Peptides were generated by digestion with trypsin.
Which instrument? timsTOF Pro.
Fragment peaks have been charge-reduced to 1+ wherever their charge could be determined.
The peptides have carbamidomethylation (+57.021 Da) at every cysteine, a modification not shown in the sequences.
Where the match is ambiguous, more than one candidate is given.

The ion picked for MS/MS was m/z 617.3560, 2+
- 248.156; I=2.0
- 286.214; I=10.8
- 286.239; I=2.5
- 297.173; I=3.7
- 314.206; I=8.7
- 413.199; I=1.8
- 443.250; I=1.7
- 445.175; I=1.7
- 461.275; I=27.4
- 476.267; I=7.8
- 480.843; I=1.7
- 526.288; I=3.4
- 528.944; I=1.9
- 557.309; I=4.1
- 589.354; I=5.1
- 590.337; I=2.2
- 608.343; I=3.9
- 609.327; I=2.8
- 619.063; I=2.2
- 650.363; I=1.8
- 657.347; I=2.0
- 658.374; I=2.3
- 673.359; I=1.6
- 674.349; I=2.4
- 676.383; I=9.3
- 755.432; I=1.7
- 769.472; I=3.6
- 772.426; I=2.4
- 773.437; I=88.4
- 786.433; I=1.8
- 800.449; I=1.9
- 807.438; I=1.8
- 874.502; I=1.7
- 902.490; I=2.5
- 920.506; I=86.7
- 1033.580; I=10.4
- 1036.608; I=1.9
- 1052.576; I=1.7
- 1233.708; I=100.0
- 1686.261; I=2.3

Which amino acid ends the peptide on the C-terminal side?
Lysine, symbol K.

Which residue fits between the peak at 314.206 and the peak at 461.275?
The separation is 147.069, consistent with phenylalanine (F) at residue mass 147.068.

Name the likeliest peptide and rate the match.
K(lac)LFPSLLDTK
Probability correct: 0.90

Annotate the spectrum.
m/z 248.16: y2
m/z 286.21: a2
m/z 314.21: b2
m/z 443.25: int LLDT
m/z 461.28: b3
m/z 476.27: y4
m/z 526.29: int PSLLD
m/z 589.35: y5
m/z 608.34: precursor-H2O^2+
m/z 658.37: y6-H2O
m/z 676.38: y6
m/z 755.43: y7-H2O
m/z 773.44: y7
m/z 902.49: y8-H2O
m/z 920.51: y8
m/z 1033.58: y9
m/z 1233.71: precursor

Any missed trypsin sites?
No site was missed.

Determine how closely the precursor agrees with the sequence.
m/z (calc) = 617.3581; error = -3.4 ppm.

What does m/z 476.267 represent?
m/z 476.267 is identified as y4, representing the last 4 residues (LDTK), charge 1+.

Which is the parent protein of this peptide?
Glycine N-acyltransferase (Glyat, Q91XE0), residues 142 to 151.